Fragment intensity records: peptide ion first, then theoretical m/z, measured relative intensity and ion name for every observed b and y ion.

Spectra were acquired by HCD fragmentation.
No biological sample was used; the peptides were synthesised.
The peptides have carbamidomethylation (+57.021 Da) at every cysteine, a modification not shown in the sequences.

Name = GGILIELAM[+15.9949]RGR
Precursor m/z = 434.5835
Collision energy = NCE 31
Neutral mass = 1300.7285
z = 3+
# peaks
115.050 [30] [b2]
175.119 [75] [y1]
228.134 [328] [b3]
232.140 [30] [y2]
341.218 [60] [b4]
360.203 [164] [y6++]
424.724 [373] [y7++]
481.266 [939] [y8++]
537.808 [999] [y9++]
594.350 [45] [y10++]

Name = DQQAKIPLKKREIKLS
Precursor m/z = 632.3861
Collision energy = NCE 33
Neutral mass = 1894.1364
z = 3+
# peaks
106.050 [166] [y1]
219.134 [500] [y2]
244.093 [999] [b2]
347.229 [133] [y3]
372.151 [433] [b3]
443.188 [300] [b4]
501.327 [100] [y8++]
571.283 [33] [b5]
606.395 [999] [y10++]
662.937 [366] [y11++]
684.367 [400] [b6]
718.423 [67] [b12++]
726.985 [300] [y12++]
745.457 [67] [y6]
762.503 [766] [y13++]
774.965 [200] [b13++]
826.533 [599] [y14++]
839.012 [599] [b14++]
873.552 [166] [y7]
894.504 [33] [b8]
895.554 [67] [b15++]
1001.647 [100] [y8]
1211.783 [366] [y10]

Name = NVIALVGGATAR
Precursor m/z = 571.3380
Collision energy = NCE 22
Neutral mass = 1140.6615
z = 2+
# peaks
175.119 [10] [y1]
214.119 [589] [b2]
246.156 [20] [y2]
327.203 [420] [b3]
347.204 [50] [y3]
372.722 [20] [y8++]
398.240 [460] [b4]
418.241 [50] [y4]
464.782 [190] [y10++]
475.262 [280] [y5]
511.324 [360] [b5]
532.284 [999] [y6]
610.392 [290] [b6]
631.352 [669] [y7]
667.414 [60] [b7]
744.436 [490] [y8]
795.472 [30] [b9]
815.473 [919] [y9]
928.557 [859] [y10]